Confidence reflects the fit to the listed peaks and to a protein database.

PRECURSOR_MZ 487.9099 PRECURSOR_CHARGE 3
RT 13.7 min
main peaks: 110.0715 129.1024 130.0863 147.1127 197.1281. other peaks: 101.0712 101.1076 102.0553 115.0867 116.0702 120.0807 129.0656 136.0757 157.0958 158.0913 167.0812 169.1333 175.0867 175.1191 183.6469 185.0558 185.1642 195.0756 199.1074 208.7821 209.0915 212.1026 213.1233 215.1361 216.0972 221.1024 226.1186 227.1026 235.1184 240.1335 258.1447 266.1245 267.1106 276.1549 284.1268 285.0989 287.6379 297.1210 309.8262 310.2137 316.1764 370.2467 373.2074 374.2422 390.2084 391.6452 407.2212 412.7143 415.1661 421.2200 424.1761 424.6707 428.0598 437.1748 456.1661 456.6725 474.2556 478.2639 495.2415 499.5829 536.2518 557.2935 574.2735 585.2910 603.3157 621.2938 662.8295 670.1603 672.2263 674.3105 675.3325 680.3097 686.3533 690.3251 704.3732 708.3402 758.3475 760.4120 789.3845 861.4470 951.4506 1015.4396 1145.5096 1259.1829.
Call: HPVIEQHM(ox)TPEK (99%)
Chemical formula: C63H100N18O20S
Calculated monoisotopic mass: 1460.7082 Da
Error: -0.2 ppm
Share of listed intensity explained: 66%
Backbone bonds with an ion: 9 of 11
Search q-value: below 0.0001
Species: Mytilus edulis
Residues the ladder does not order: V3-I4, E5-Q6
Peak identities: 147.1127 [y1 +K] | 276.1549 [y2 +E] | 373.2074 [y3 +P] | 474.2556 [y4 +T] | 621.2938 [y5 +M(ox)] | 758.3475 [y6 +H] | 1015.4396 [y8 +EQ] | 662.8295 [y11^2+ +PVI] | 235.1184 [b2 +HP] | 704.3732 [b6] | 421.2200 [b7^2+ +H] | 129.1024 [y1-H2O] | 130.0863 [y1-NH3] | 258.1447 [y2-H2O] | 557.2935 [y5-CH4SO] | 951.4506 [y8-CH4SO] | 316.1764 [b3-H2O] | 215.1361 [b4-H2O^2+] | 686.3533 [b6-H2O] | 536.2518 [b9-H2O^2+] | 169.1333 [PV-CO internal] | 197.1281 [PV internal] | 199.1074 [TP internal] | 209.0915 [PE-H2O internal] | 227.1026 [PE internal] | 266.1245 [QH internal] | 285.0989 [HM(ox) internal] | 310.2137 [PVI internal] | 101.0712 [immonium Q] | 101.1076 [immonium K] | 102.0553 [immonium E] | 110.0715 [immonium H]

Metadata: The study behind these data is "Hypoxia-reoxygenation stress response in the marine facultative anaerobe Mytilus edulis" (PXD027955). Organism(s): Mytilus edulis. Sample details: material: digestive gland mitochondria; extract: phosphoprotein enrichment; treatment: normoxic control. Digestion enzyme: trypsin. The instrument used was Q Exactive.